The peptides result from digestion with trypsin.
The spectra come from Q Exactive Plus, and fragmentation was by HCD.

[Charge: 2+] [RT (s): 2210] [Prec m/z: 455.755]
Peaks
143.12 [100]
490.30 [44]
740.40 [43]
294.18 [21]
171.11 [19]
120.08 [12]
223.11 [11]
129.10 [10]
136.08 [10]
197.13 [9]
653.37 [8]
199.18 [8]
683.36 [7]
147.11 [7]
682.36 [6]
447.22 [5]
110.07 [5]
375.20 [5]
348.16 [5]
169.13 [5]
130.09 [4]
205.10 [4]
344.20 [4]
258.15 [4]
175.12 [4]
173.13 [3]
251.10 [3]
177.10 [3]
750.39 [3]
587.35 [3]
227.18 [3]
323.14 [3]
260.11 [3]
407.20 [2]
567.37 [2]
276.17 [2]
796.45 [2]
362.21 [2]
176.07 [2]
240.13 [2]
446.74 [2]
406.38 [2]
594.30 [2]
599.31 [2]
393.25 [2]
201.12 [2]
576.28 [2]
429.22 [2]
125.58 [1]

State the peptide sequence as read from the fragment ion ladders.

For the precursor at m/z 455.755 in charge state 2+, the neutral mass is 909.495 Da.

With water plus a proton (19.018) as the starting point, the y ladder from the C-terminus reads:
y1 147.11: +128.09 = K
y2 294.18: +147.07 = F
y3 393.25: +99.07 = V
y4 490.30: +97.05 = P
y5 653.37: +163.07 = Y
y6 740.40: +87.03 = S
MH+ minus the last y ion: 170.10 = a gap that may be A + V, or G + L/I (this step gives no order)

b ions read from the N-terminal end; the starting point is a proton (1.007):
b2 171.11: +170.10 = a gap that may be A + V, or G + L/I (this step gives no order)
b3 258.15: +87.04 = S

Result: <170.10>SYPVFK, incomplete where a mass is shown.

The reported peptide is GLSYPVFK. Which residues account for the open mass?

GL weighs 170.106, for the gap of 170.10.
The whole peptide comes to 909.496 Da, against 909.495 measured.

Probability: 0.99
Assignments: 120.08 immonium F | 129.10 y1-H2O | 130.09 y1-NH3 | 136.08 immonium Y | 143.12 a2 | 147.11 y1 | 169.13 internal PV-CO | 171.11 b2 | 173.13 internal LS-CO | 197.13 internal PV | 201.12 internal LS | 223.11 internal SY-CO | 240.13 b3-H2O | 251.10 internal SY | 258.15 b3 | 294.18 y2 | 344.20 internal PVF | 348.16 internal SYP | 393.25 y3 | 447.22 internal SYPV | 490.30 y4 | 653.37 y5 | 740.40 y6